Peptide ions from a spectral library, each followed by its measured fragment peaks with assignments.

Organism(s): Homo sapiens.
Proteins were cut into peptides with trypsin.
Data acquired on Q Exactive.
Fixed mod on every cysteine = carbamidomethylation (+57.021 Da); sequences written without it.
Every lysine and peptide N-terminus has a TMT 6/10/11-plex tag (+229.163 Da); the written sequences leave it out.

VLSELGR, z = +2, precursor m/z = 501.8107
m=100.050;h=2
m=102.055;h=15 Imm-E
m=110.071;h=2
m=112.087;h=4 Imm-R-17
m=116.070;h=3
m=120.081;h=40
m=141.066;h=3
m=158.092;h=10 y1-17
m=172.108;h=3
m=173.149;h=5
m=175.119;h=17 y1
m=176.159;h=5
m=177.102;h=2
m=181.061;h=2
m=187.071;h=12
m=188.159;h=3
m=199.071;h=3
m=203.066;h=2
m=205.097;h=7
m=215.113;h=8 y2-17
m=217.082;h=4
m=230.170;h=46 tag ion
m=232.140;h=3 y2
m=246.156;h=2
m=248.180;h=3
m=256.092;h=4
m=274.103;h=3
m=301.243;h=10 a1
m=312.155;h=4 LSE-18 internal
m=328.197;h=5 y3-17
m=329.238;h=15 b1
m=330.165;h=4 LSE internal
m=339.234;h=16
m=345.224;h=16 y3
m=367.229;h=100
m=386.722;h=2
m=438.302;h=8
m=442.322;h=10 b2
m=466.296;h=43
m=474.266;h=2 y4
m=492.805;h=2 precursor-18^2+
m=511.343;h=4 b3-18
m=529.354;h=13 b3
m=561.298;h=6 y5
m=585.370;h=6
m=613.365;h=7
m=614.368;h=12
m=630.401;h=10 a4
m=640.387;h=4 b4-18
m=658.396;h=35 b4
m=670.386;h=9
m=671.389;h=14
m=674.382;h=15 y6
m=743.485;h=2 a5
m=771.479;h=6 b5
m=772.435;h=3
m=773.449;h=8
m=800.431;h=5
m=827.466;h=5
m=828.497;h=4 b6
m=830.473;h=4
m=844.488;h=12
m=845.485;h=38
m=847.498;h=28
Confidence in the match: very high, 99%

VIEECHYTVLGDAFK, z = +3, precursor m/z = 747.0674
m=110.071;h=95 Imm-H
m=133.043;h=6 Imm-C(cam)
m=136.076;h=7 Imm-Y
m=176.159;h=7
m=183.149;h=7
m=216.097;h=6
m=223.155;h=10
m=230.077;h=6
m=230.170;h=72 tag ion
m=249.098;h=7
m=251.150;h=8
m=267.109;h=8
m=303.223;h=10
m=313.114;h=8
m=331.125;h=9
m=331.218;h=46
m=358.229;h=7
m=369.241;h=7
m=376.275;h=39 y1
m=378.141;h=6
m=378.247;h=6
m=396.151;h=12
m=416.308;h=13
m=426.292;h=8
m=427.217;h=10
m=433.297;h=100
m=444.302;h=85
m=471.312;h=7
m=481.241;h=7
m=485.255;h=11
m=520.303;h=6
m=541.263;h=6
m=541.354;h=17
m=546.381;h=65
m=570.328;h=6
m=594.381;h=11 y3
m=622.305;h=14 b8-18^2+
m=624.300;h=7
m=626.445;h=6
m=634.378;h=9
m=654.439;h=48
m=683.403;h=6
m=683.441;h=36
m=700.407;h=15 b4
m=733.448;h=6
m=755.487;h=25
m=766.429;h=14 y5
m=812.482;h=13
m=832.445;h=19 a5
m=860.440;h=30 b5
m=870.515;h=41
m=879.518;h=6 y6
m=923.516;h=8
m=941.527;h=20
m=984.558;h=14
m=997.501;h=12 b6
m=1041.585;h=7
m=1042.564;h=6
m=1054.612;h=14
m=1067.594;h=33
m=1085.606;h=33
m=1167.660;h=5
m=1184.672;h=10
m=1337.746;h=5
Confidence in the match: very high, 99%

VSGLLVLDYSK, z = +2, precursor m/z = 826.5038
m=100.097;h=2
m=120.081;h=6
m=132.141;h=2
m=136.075;h=8 Imm-Y
m=141.102;h=2
m=156.123;h=2
m=158.129;h=2
m=169.097;h=4
m=173.149;h=5
m=176.159;h=3
m=186.153;h=8
m=188.159;h=5
m=217.134;h=2
m=221.160;h=2
m=229.166;h=3
m=229.186;h=2
m=230.170;h=100 tag ion
m=248.181;h=2
m=258.145;h=4 SGL internal
m=298.139;h=5
m=301.243;h=14 a1
m=313.244;h=3
m=315.259;h=7
m=329.238;h=12 b1
m=330.269;h=2
m=343.254;h=8
m=371.228;h=3 SGLL internal
m=376.275;h=27 y1
m=386.260;h=2
m=388.276;h=2 a2
m=415.265;h=2
m=416.270;h=7 b2
m=444.301;h=4
m=461.202;h=2
m=463.307;h=6 y2
m=471.255;h=2
m=472.296;h=19
m=473.329;h=10
m=476.307;h=2
m=557.384;h=3
m=558.381;h=11
m=570.381;h=14
m=574.391;h=2
m=585.381;h=8
m=602.388;h=3
m=626.371;h=12 y3
m=671.423;h=2
m=678.401;h=2
m=699.421;h=11
m=699.466;h=8 b5
m=741.398;h=4 y4
m=798.528;h=7 b6
m=818.496;h=6
m=846.492;h=6
m=854.482;h=6 y5
m=911.613;h=2 b7
m=953.547;h=3 y6
m=1026.640;h=5 b8
m=1067.635;h=3
m=1143.625;h=2
m=1171.746;h=22
m=1190.710;h=2
m=1324.772;h=2
m=1497.891;h=5
Confidence in the match: very high, 99%